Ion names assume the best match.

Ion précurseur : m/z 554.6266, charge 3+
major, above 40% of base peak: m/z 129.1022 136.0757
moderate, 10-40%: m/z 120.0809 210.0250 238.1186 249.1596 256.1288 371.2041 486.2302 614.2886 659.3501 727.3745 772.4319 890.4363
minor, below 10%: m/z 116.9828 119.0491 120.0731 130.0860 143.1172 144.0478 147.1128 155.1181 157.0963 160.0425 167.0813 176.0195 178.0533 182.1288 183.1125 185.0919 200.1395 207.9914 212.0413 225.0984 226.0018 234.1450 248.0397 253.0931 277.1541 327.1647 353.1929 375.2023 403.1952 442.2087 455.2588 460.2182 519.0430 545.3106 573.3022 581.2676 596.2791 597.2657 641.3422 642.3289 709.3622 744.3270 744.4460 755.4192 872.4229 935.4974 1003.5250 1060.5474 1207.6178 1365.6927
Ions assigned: {"Imm-F": 120.0809, "y1-H2O": 129.1022, "y1-NH3": 130.0860, "Imm-Y": 136.0757, "y1": 147.1128, "int PS-CO": 157.0963, "int PS-H2O": 167.0813, "b2-H2O": 182.1288, "b2-NH3": 183.1125, "int PS": 185.0919, "b2": 200.1395, "int HS": 225.0984, "y2": 234.1450, "int APS-H2O": 238.1186, "int LY-CO": 249.1596, "int DH": 253.0931, "int APS": 256.1288, "int LY": 277.1541, "int APSA": 327.1647, "y3-H2O": 353.1929, "y3": 371.2041, "int PSAF": 403.1952, "b5": 455.2588, "int PSAFG": 460.2182, "y4": 486.2302, "int PSAFGL": 573.3022, "y5-H2O": 596.2791, "y5-NH3": 597.2657, "y5": 614.2886, "b7-H2O": 641.3422, "b7-NH3": 642.3289, "b7": 659.3501, "y6-H2O": 709.3622, "y6": 727.3745, "b8": 772.4319, "y7-H2O": 872.4229, "y7": 890.4363, "b9": 935.4974, "y8": 1003.5250, "y9": 1060.5474, "y10": 1207.6178, "y12": 1365.6927}
Best candidate: KAPSAFGLYLQDHSK [confident]
Chemical formula: C76H116N20O22; Theoretical neutral mass: 1660.8573 Da; Precursor error: +0.4 ppm; Intensity explained: 85%; Bonds covered: 12 of 14; Order not fixed by the main ion series: K1-A2, S4-A5

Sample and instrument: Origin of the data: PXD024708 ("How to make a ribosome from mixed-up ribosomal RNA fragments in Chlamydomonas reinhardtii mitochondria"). Species: Chlamydomonas reinhardtii. The study characterises the mitochondrial ribosome of the green alga Chlamydomonas reinhardtii by biochemistry, cryo-EM, cryo-ET and amiRNA knockdowns. Mitoribosomes were isolated from purified mitochondria by sucrose density gradients, and gradient fractions were analysed by nanoLC-MS/MS to identify their protein composition. Only one run is deposited here. Digestion was done with trypsin. Instrument of acquisition: Q Exactive.